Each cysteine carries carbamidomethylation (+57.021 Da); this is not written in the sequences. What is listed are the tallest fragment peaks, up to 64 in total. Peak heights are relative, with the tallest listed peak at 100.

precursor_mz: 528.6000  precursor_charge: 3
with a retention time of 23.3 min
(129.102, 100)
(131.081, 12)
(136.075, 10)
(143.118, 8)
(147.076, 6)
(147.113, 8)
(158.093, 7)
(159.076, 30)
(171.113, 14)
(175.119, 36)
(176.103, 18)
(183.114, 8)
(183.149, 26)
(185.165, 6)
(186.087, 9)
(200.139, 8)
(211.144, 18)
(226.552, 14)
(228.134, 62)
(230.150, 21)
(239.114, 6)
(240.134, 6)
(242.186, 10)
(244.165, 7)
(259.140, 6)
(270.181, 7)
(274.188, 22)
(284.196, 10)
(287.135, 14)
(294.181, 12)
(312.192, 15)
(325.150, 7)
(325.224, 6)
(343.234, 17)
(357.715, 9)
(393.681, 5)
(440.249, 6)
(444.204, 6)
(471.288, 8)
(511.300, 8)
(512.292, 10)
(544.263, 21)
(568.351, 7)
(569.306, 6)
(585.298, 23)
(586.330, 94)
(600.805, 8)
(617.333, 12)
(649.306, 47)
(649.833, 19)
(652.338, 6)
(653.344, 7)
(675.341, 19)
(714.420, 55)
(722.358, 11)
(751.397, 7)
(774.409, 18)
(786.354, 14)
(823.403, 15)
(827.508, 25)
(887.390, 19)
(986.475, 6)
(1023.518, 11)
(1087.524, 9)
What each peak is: 131.081 -> a2+ | 158.093 -> y1-NH3+ | 159.076 -> b2+ | 175.119 -> y1+ | 259.140 -> a3+ | 287.135 -> b3+ | 294.181 -> int PLT-H2O | 312.192 -> int PLT | 325.150 -> y5++ | 393.681 -> y6++ | 440.249 -> int QPLT | 444.204 -> y7++ | 544.263 -> y9++ | 585.298 -> y5-CH4SO+ | 600.805 -> y10++ | 649.306 -> y5+ | 722.358 -> y6-CH4SO+ | 786.354 -> y6+ | 823.403 -> y7-CH4SO+ | 887.390 -> y7+ | 986.475 -> y8+ | 1023.518 -> y9-CH4SO+ | 1087.524 -> y9+
Likeliest peptide: TGQPLTVTHPEM[+15.9949]TR - 99%
PTMs: oxidation on M12
Molecular formula: C66H110N20O23S
Mass error: +0.5 ppm
Protein: UDP-glucose 4-epimerase (Ferpe_0104, H9U9S3)
Species: Fervidobacterium pennivorans
Precursor neutral mass: 1582.778 Da
Order not shown by the fragments: T1-G2, P10-T13

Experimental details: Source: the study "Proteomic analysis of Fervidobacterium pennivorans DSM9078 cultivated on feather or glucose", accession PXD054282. This one is from Fervidobacterium pennivorans DSM 9078. Experimental condition: strain: DSM 9078; genome: CP003260. Protease: trypsin. Mass spectrometer used: Orbitrap Exploris 480.